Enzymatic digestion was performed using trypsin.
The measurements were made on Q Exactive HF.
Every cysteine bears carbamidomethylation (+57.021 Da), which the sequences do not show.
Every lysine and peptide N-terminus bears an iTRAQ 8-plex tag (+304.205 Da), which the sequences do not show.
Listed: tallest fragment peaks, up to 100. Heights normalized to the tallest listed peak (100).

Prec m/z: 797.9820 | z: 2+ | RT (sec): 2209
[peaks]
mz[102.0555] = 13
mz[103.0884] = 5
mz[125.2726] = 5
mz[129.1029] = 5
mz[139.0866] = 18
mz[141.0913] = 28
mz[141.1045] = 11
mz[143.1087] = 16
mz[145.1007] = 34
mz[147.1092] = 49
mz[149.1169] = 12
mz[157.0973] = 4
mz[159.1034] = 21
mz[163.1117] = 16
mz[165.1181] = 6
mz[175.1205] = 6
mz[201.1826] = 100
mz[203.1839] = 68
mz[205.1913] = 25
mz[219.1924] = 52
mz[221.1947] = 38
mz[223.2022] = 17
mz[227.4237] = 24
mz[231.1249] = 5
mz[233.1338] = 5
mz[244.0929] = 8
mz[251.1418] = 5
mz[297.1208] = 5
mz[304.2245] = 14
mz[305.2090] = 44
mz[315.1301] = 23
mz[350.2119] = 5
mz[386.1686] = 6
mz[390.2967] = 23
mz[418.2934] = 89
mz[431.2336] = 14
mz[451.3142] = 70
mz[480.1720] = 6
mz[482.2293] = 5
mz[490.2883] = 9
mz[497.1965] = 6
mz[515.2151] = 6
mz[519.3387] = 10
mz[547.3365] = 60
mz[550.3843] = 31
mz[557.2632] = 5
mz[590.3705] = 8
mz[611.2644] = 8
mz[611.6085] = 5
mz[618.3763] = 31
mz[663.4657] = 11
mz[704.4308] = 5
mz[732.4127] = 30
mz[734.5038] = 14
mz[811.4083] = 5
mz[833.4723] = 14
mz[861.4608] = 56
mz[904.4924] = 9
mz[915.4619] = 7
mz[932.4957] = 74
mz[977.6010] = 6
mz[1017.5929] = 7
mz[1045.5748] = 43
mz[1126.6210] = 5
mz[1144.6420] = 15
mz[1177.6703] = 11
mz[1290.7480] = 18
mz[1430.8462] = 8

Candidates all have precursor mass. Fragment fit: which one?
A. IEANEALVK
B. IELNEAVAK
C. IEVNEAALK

Option A: IEANEALVK.

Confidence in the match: 99%
Peaks accounted for: y1 451.3142, y2 550.3843, y3 663.4657, y4 734.5038, y6 977.6010, y8 1177.6703, b1 418.2934, b2 547.3365, b3 618.3763, b4 732.4127, b5 861.4608, b6 932.4957, b7 1045.5748, b8 1144.6420, b6-NH3 915.4619, b8-H2O 1126.6210, a1 390.2967, a2 519.3387, a3 590.3705, int(NE) 244.0929, int(EAN) 315.1301, imm. E 102.0555, intact tag 305.2090